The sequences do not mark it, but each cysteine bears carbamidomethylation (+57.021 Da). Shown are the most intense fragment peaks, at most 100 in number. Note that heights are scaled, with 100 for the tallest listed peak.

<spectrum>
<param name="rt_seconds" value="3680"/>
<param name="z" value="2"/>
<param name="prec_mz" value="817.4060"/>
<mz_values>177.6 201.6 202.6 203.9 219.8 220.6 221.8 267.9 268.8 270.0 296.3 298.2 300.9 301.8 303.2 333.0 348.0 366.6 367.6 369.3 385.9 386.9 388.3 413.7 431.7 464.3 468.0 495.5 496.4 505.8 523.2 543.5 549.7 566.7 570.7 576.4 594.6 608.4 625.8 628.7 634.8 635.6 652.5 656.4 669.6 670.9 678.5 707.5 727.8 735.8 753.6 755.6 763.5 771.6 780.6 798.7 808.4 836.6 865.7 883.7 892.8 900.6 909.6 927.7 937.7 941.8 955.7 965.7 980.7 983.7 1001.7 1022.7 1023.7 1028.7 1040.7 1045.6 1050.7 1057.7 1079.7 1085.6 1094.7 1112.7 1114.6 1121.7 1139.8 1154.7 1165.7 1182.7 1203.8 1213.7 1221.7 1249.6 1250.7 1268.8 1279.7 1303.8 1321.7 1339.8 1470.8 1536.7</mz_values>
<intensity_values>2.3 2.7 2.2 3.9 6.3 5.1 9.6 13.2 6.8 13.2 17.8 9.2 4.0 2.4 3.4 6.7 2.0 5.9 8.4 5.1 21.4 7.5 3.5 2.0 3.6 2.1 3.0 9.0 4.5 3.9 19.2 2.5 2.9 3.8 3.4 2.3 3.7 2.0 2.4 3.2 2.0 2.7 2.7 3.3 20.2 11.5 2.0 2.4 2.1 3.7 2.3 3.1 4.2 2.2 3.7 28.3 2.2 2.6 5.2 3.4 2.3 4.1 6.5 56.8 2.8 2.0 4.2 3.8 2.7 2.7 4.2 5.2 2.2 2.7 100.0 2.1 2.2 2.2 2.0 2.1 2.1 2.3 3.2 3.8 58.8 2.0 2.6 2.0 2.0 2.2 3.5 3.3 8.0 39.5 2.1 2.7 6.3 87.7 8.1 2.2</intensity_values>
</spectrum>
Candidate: YMAEVLEEFHPIR (0.99)
Modified residues: none; Calculated mass: 1632.7970 Da; Bonds covered: 10 of 12; Protein match: NADH dehydrogenase [ubiquinone] 1 subunit C2 (NDUFC2, A0A6J0V4Y8); Residues: 101-113; Neutral mass: 1632.797 Da; Order not shown by the fragments: P11-R13
Fragment ions: 1040.7: y8, 1339.8: y11, 1139.8: y9, 927.7: y7, 1268.8: y10, 798.7: y6, 669.6: y5, 495.5: b4, 367.6: y3-H2O, 1470.8: y12, 1250.7: y10-H2O, 909.6: y7-H2O, 1022.7: y8-H2O, 1121.7: y9-H2O, 965.7: b8, 780.6: y6-H2O, 594.6: b5, 1249.6: b10, 652.5: y5-NH3, 836.6: b7, 707.5: b6, 576.4: b5-H2O, 1112.7: b9, 1094.7: b9-H2O

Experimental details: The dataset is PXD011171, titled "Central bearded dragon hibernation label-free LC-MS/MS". The sample analysed here came from Pogona vitticeps. Digestion protease: trypsin. Tandem mass spectra were obtained on Orbitrap Fusion Lumos. Expect fragment mass errors of up to 0.5 m/z.